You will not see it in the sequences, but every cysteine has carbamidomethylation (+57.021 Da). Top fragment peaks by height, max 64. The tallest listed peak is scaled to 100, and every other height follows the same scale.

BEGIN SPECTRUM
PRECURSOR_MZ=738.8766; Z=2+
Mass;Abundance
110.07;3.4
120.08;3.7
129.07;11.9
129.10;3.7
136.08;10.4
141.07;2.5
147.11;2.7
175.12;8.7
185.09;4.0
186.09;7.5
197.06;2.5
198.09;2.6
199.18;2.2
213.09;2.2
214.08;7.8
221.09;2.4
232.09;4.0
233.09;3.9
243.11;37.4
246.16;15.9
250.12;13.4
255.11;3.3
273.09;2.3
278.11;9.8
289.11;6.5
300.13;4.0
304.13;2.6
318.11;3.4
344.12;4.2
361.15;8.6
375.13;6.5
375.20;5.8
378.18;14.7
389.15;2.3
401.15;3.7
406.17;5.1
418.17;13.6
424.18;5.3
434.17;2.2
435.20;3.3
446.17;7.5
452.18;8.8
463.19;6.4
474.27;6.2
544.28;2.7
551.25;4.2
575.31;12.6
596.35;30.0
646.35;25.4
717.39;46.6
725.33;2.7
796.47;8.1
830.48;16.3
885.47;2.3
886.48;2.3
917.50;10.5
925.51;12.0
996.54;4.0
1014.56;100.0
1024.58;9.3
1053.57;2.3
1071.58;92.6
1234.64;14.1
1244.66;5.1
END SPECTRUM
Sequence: GANYGPSLAATVEAR 0.99
Calculated mass: 1475.7369 Da
Error: +1.2 ppm
Cleavage: one end was not made by the enzyme
Fragment annotation: y1 175.12 | y2 246.16 | y3 375.20 | y4 474.27 | y5 575.31 | y6 646.35 | y7 717.39 | y8 830.48 | y9 917.50 | y10 1014.56 | y11 1071.58 | y12 1234.64 | b2 129.07 | b3 243.11 | b4 406.17 | b5 463.19 | y10-H2O 996.54 | y11-H2O 1053.57 | b4-NH3 389.15 | b5-NH3 446.17 | a4 378.18 | a5 435.20 | int PS 185.09 | int AN 186.09 | int YG 221.09 | int NY-CO 250.12 | int NY 278.11 | imm Y 136.08

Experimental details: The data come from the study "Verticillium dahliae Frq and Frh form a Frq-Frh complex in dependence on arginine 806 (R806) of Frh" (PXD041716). The origin of the sample is Verticillium dahliae JR2. Conditions of this sample: strain: JR2; material: mycelium; medium: simulated xylem medium; time: 2 days; extract: GFP pull-down eluate. Digestion: trypsin. The data come from Q Exactive HF. Multiply charged fragments may be listed at their singly charged m/z, since the data were charge-deconvoluted.